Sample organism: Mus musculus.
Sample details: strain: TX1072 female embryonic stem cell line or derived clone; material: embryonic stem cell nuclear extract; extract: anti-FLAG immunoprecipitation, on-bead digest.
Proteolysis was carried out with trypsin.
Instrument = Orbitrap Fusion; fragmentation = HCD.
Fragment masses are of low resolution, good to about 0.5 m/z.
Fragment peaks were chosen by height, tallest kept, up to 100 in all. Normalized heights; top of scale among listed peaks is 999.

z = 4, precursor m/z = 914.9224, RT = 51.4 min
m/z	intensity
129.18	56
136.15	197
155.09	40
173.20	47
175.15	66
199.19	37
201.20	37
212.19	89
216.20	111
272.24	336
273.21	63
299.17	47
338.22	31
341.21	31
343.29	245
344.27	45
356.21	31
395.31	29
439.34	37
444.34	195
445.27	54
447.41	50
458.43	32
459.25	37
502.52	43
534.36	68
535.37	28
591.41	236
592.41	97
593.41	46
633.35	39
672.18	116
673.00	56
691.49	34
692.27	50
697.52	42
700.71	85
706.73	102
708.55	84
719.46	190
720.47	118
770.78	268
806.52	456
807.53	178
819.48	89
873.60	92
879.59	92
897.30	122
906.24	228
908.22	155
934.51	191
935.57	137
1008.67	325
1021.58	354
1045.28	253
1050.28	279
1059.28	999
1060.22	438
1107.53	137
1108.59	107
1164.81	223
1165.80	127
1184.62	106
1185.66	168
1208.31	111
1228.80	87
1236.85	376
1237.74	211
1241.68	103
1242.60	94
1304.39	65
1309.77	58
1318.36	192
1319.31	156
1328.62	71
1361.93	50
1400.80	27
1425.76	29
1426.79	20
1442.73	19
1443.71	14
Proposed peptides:
1) GP[Oxidation]ANGFRGGYDGYRPSFSNTPNSGYSQSQFTAPR (0.35)
2) GPANGFRGGYDGYRP[Oxidation]SFSNTPNSGYSQSQFTAPR (0.15)
Same sequence; the site is what is uncertain.
Assignments (best match): {"175.15": "y1", "272.24": "y2", "343.29": "y3", "444.34": "y4", "591.41": "y5", "719.46": "y6", "806.52": "y7", "934.51": "y8", "1021.58": "y9", "1184.62": "y10", "1241.68": "y11", "1442.73": "y13", "356.21": "b4", "1008.67": "b19^2", "1059.28": "b20^2", "706.73": "b20^3", "1236.85": "b24^2", "879.59": "b25^3", "1425.76": "y13-17", "338.22": "b4-18", "395.31": "b5-18", "1309.77": "b25-18^2", "136.15": "imm. Y", "445.27": "y4 isotope", "592.41": "y5 isotope", "807.53": "y7 isotope", "935.57": "y8 isotope", "1242.60": "y11 isotope", "1426.79": "y13-17 isotope", "1443.71": "y13 isotope"}